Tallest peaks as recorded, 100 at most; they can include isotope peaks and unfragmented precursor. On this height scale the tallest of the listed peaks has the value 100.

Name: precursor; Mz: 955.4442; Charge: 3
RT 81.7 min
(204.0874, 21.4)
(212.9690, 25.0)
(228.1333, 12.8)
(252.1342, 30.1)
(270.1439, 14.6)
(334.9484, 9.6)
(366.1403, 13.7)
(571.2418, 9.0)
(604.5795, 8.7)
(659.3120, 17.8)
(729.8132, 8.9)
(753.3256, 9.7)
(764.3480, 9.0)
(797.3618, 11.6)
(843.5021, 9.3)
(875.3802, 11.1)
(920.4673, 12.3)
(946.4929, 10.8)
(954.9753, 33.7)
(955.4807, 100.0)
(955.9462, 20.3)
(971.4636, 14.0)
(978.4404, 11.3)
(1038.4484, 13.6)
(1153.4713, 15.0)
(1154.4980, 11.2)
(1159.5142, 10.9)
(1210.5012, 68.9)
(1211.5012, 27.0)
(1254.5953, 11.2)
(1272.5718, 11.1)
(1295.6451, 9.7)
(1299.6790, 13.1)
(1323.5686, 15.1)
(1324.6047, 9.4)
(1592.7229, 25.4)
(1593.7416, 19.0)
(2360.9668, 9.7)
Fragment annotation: 659.3120 y5 | 875.3802 y7 | 1038.4484 y8 | 1153.4713 y9 | 1210.5012 y10 | 1323.5686 y11 | 1592.7229 y14 | 764.3480 b8 | 1159.5142 b11 | 1272.5718 b12 | 978.4404 b10-H2O | 1254.5953 b12-H2O | 252.1342 internal-PAT-H2O | 270.1439 internal-PAT | 1211.5012 y10 13C
Likeliest peptide: AFTSQASATMYLPATIGDYTDFYSSR [90%]
Monoisotopic mass: 2863.3011 Da; Precursor error: +3.4 ppm; Bond coverage: 9 of 25; Protein: Fumarylacetoacetase (FAH, A5PKH3); Residues: 106-131; Protein's organism: Bos taurus; Precursor neutral mass: 2863.311 Da

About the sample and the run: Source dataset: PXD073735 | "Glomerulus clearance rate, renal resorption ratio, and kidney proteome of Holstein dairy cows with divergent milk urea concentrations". Species: Bos taurus. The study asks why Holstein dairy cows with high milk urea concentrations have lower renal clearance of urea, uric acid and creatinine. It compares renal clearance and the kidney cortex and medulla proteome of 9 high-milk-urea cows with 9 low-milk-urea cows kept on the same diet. The sample: strain: German Holstein; material: kidney cortex and medulla; medium: total mixed ration, 15% crude protein. For digestion, trypsin was used. Spectra were acquired on Q Exactive HF.